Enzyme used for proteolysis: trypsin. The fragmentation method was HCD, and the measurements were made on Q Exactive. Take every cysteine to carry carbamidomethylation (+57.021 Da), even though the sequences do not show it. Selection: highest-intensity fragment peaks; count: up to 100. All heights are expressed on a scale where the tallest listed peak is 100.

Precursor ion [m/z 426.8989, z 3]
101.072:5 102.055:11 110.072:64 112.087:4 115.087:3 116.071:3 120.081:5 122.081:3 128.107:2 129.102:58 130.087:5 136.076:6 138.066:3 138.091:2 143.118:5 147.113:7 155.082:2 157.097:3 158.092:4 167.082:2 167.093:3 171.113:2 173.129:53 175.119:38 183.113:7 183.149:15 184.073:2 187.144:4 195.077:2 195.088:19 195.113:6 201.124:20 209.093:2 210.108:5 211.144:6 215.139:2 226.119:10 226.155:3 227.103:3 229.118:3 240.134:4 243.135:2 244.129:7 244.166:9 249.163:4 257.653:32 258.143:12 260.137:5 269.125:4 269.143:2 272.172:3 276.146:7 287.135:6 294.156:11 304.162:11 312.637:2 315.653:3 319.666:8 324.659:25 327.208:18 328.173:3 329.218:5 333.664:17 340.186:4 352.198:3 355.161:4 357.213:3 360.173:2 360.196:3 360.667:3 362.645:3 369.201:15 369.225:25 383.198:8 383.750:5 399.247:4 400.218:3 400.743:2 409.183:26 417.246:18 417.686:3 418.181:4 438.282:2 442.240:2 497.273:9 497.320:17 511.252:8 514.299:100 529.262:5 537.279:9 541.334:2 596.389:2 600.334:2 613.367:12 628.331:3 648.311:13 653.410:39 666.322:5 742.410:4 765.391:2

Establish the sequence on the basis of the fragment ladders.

The precursor m/z of 426.8989 at charge 3+ translates to a neutral mass of 1277.675 Da.

y series, C-terminal residue first, counted from water plus a proton (19.018):
y1 175.119: +156.101 = R
y2 304.162: +129.043 = E
y3 417.246: +113.084 = L/I
y4 514.299: +97.053 = P
y5 613.367: +99.068 = V
y6 742.410: +129.043 = E
From the end of the y ladder to the whole peptide (MH+): 536.27 = a gap, not read here

The b series goes from the N-terminus, and its starting value is a proton (1.007):
b2 195.088: +194.081 = maybe G + H; order not shown
b3 294.156: +99.068 = V
b4 409.183: +115.027 = D
b5 537.279: +128.096 = K
b6 666.322: +129.043 = E
b7 765.391: +99.069 = V

Reading, N- to C-terminus: [194.081 Da]VDKEVPLER (unresolved stretches are given as masses). Mass does not tell L from I, so L stands for either.

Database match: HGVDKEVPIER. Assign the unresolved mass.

194.081: HG, 194.080 by calculation
Peptide mass: 1277.673 Da (calculated).

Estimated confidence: very high, 99%
What each peak is: 102.055: imm E, 110.072: imm H, 112.087: imm R-NH3, 129.102: int. GV-CO, 157.097: int. GV, 158.092: y1-NH3, 167.093: a2, 175.119: y1, 183.149: int. PI-CO, 195.088: b2, 201.124: int. EV-CO, 211.144: int. PI, 215.139: int. IE-CO, 229.118: int. EV, 240.134: int. KE-H2O, 243.135: int. IE, 244.129: int. DK, 257.653: y4 2+, 258.143: int. KE, 260.137: b5-H2O 2+, 269.143: b5 2+, 276.146: b3-H2O, 287.135: y2-NH3, 294.156: b3, 304.162: y2, 324.659: b6-H2O 2+, 333.664: b6 2+, 340.186: int. PIE, 357.213: int. KEV, 383.198: b7 2+, 400.218: y3-NH3, 409.183: b4, 417.246: y3, 497.273: y4-NH3, 514.299: y4, 537.279: b5, 613.367: y5, 648.311: b6-H2O, 666.322: b6, 742.410: y6, 765.391: b7